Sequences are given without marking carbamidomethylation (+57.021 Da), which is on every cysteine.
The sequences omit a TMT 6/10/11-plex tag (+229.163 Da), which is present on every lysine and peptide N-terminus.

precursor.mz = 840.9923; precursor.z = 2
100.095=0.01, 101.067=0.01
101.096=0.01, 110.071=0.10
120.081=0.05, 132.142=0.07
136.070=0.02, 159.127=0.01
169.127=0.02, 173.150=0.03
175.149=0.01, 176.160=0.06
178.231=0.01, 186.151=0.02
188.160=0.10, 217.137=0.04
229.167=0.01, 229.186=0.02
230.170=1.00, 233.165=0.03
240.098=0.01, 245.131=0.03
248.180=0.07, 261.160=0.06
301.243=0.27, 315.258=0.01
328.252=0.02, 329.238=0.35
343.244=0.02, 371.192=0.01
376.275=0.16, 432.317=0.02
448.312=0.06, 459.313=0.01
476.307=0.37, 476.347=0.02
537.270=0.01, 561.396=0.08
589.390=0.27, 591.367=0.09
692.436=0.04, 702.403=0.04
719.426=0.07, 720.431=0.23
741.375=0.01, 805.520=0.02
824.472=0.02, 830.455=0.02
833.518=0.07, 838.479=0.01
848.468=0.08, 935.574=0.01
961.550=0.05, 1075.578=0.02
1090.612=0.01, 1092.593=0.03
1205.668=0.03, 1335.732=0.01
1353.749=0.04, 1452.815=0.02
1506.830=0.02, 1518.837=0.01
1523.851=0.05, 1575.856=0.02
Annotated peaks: 376.275 y1, 591.367 y3, 719.426 y4, 848.468 y5, 961.550 y6, 1092.593 y7, 1205.668 y8, 329.238 b1, 476.307 b2, 589.390 b3, 720.431 b4, 833.518 b5, 1090.612 b7, 459.313 y2-18, 702.403 y4-17, 830.455 y5-18, 301.243 a1, 448.312 a2, 561.396 a3, 692.436 a4, 805.520 a5, 217.137 int. LM-28, 233.165 int. FL-28, 245.131 int. LM, 261.160 int. FL, 371.192 int. IEQ, 120.081 imm. F, 230.170 whole tag
Proposed peptide: VFLMIEQNTK, 0.99
Share of listed intensity explained: 79%
Species: Homo sapiens
Order taken from the database: N8-T9

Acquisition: Sample: Homo sapiens. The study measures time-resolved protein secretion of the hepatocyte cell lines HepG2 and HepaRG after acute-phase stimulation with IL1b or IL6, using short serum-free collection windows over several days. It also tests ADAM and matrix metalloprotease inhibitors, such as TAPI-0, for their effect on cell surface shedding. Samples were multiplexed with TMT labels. Secretomes dried, processed by SP3, digested with trypsin/LysC, TMT-labelled, pooled, high-pH reversed-phase fractionated into 8 fractions; nanoLC C18 50 cm, DDA on Q Exactive Plus or Orbitrap Fusion Lumos. Sample conditions: material: secretome (cell culture supernatant). Proteolysis: trypsin.